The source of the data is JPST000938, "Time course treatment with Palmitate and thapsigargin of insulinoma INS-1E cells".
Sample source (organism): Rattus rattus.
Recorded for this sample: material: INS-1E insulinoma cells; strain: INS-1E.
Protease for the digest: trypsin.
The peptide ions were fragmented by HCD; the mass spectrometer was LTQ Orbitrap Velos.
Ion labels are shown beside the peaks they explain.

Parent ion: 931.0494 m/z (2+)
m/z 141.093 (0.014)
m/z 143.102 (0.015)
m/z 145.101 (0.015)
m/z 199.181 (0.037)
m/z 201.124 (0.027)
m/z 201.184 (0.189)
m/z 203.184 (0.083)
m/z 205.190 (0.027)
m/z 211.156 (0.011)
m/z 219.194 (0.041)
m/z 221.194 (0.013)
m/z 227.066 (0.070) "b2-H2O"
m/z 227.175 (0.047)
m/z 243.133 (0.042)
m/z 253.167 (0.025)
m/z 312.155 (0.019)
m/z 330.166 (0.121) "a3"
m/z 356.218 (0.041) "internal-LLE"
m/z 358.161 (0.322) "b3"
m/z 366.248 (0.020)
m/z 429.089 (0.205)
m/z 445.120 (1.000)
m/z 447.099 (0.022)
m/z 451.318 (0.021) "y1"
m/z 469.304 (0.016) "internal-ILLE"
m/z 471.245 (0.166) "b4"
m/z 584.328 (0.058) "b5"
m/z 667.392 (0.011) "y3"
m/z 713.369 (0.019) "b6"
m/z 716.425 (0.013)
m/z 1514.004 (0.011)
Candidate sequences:
#1 (ac)-SDILLELLRVSEK(itraq8)	99%
PTMs: acetylation on the N-terminus and an iTRAQ 8-plex tag on K13
Molecular formula: C76[13C]7H145N20[15N]O26
Calculated monoisotopic mass: 1860.0875 Da
Mass error: -1.7 ppm
Matched intensity: 31%
Measured neutral mass: 1860.084 Da
Order not shown by the fragments: S1-I3, L7-V10, S11-E12